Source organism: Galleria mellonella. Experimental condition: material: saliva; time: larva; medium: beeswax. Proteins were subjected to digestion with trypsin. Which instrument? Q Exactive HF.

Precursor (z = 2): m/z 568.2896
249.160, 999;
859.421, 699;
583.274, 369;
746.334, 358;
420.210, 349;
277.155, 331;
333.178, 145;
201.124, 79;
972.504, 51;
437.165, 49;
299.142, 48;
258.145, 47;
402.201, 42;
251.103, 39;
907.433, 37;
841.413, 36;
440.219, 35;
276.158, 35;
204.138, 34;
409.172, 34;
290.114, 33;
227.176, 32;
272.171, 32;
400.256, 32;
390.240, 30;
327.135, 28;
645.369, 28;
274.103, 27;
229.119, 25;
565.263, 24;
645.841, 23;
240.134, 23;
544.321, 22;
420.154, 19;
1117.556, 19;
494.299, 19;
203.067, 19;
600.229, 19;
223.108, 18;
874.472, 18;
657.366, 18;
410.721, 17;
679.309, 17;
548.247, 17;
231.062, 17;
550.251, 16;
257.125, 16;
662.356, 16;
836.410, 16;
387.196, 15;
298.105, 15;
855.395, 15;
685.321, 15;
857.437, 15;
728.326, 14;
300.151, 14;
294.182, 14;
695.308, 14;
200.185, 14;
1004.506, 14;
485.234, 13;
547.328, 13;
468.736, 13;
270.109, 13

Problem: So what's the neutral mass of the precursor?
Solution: Applying (m/z − 1.00728) × 2 yields 1134.565 Da.

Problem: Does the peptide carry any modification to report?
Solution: No modifications to list.

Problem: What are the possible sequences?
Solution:
1. YILYYSGEK (confident, 99%)

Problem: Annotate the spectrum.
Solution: internal YS-CO at 223.108; internal IL at 227.176; a2 at 249.160; internal YS at 251.103; y2-H2O at 258.145; internal SGE at 274.103; y2 at 276.158; b2 at 277.155; internal YY-CO at 299.142; internal YY at 327.135; y3 at 333.178; b3 at 390.240; y4-H2O at 402.201; y4 at 420.210; internal YSGE at 437.165; internal LYY at 440.219; y5-H2O at 565.263; y5 at 583.274; y6-H2O at 728.326; y6 at 746.334; y7-H2O at 841.413; y7 at 859.421; y8 at 972.504

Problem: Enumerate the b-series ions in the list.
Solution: b2 and b3.